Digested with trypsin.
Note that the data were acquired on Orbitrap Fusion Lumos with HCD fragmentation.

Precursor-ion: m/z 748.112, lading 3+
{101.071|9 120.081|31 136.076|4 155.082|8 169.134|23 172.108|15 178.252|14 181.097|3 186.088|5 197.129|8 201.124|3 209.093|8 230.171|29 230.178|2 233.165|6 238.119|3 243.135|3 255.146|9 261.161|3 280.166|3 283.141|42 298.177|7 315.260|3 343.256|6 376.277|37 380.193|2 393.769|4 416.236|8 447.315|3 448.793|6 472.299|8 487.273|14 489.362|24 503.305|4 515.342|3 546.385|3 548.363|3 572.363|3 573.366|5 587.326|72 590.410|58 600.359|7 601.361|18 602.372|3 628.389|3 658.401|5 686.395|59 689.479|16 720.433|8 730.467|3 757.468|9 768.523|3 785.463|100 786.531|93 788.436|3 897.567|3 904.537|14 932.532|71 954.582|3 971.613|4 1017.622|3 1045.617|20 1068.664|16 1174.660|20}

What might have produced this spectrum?
(tmt)-LEDVVFIEPGQPVTLK(tmt), firm

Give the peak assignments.
  376.277 y1
  489.362 y2
  590.410 y3
  689.479 y4
  786.531 y5
  393.769 y5 2+
  971.613 y7
  1068.664 y8
  343.256 b1
  472.299 b2
  587.326 b3
  686.395 b4
  785.463 b5
  932.532 b6
  1045.617 b7
  1174.660 b8
  768.523 y5-H2O
  897.567 y6-NH3
  448.793 y6-H2O 2+
  954.582 y7-NH3
  720.433 y11-H2O 2+
  315.260 a1
  658.401 a4
  757.468 a5
  904.537 a6
  1017.622 a7
  155.082 int PG
  169.134 int PV-CO
  186.088 int GQ
  197.129 int PV
  201.124 int VT
  233.165 int FI-CO
  243.135 int IE
  261.161 int FI
  280.166 int PVT-H2O
  283.141 int PGQ
  298.177 int PVT
  380.193 int PGQP
  101.071 imm(Q)
  120.081 imm(F)
  230.171 intact tag

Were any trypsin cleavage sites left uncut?
Count: 0.

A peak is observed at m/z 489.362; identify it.
The peak at m/z 489.362 is the ion y2, which here means the last 2 residues (LK), charge 1+.